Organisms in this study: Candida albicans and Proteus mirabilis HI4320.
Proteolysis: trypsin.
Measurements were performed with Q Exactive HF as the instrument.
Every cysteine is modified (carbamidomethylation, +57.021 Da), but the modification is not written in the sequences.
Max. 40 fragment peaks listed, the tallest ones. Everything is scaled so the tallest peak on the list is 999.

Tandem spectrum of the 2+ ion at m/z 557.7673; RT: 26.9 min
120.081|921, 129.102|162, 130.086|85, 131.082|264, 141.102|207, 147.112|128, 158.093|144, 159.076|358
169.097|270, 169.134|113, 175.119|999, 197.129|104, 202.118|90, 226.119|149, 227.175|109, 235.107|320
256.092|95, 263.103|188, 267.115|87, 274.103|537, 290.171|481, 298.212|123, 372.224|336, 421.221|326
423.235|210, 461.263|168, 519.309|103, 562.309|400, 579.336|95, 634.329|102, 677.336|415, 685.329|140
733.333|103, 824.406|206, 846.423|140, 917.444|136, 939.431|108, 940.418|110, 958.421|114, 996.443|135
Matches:
#1 TGDFDTFRR | 98%
Modified residues: none | Elemental formula: C48H71N15O16 | Theoretical neutral mass: 1113.5203 Da | Intensity explained: 66% | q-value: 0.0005 | Species: Proteus mirabilis | Precursor neutral mass: 1113.520 Da | Residues whose order the peaks leave open: T1-G2, F4-D5, T6-R8
Annotation: y1 at 175.12, y4 at 579.34, y4^2 at 290.17, y6^2 at 421.22, b2 at 159.08, b3 at 274.10, b8 at 940.42, y1-17 at 158.09, y3-17 at 461.26, y4-17 at 562.31, y5-17 at 677.34, y6-17 at 824.41, y7-17 at 939.43, b3-18 at 256.09, a2 at 131.08, internal-DF-28 at 235.11, internal-DF at 263.10, imm(F) at 120.08